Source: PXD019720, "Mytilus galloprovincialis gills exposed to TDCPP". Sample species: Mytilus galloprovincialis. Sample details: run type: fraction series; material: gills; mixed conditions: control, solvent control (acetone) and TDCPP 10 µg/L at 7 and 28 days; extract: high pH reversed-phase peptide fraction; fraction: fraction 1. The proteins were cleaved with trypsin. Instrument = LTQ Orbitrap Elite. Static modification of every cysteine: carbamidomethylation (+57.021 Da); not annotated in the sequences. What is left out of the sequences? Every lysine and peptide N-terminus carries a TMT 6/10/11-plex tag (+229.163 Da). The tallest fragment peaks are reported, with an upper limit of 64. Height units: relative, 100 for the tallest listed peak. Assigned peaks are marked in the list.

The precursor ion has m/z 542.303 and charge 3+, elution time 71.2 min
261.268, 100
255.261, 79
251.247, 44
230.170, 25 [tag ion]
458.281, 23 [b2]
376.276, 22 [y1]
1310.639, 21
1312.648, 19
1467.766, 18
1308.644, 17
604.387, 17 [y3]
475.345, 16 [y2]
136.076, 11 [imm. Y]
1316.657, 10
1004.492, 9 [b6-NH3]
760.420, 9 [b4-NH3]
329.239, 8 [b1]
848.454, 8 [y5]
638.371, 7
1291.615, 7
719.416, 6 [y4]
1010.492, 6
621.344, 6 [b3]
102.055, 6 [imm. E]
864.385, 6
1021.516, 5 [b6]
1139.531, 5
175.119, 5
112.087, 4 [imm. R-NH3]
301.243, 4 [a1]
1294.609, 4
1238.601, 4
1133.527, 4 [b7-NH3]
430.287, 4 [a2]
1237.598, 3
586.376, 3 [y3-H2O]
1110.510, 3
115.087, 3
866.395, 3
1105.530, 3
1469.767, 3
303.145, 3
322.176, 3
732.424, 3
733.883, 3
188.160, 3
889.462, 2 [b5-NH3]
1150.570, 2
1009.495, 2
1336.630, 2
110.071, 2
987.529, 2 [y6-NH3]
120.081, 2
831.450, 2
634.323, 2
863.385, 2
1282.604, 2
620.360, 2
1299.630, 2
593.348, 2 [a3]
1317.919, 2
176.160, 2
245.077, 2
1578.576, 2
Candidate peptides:
1. VEYREDEVK 0.99
Modifications: only the fixed ones
Theoretical neutral mass: 1623.8874 Da
Matched intensity: 32%
Order not shown by the fragments: none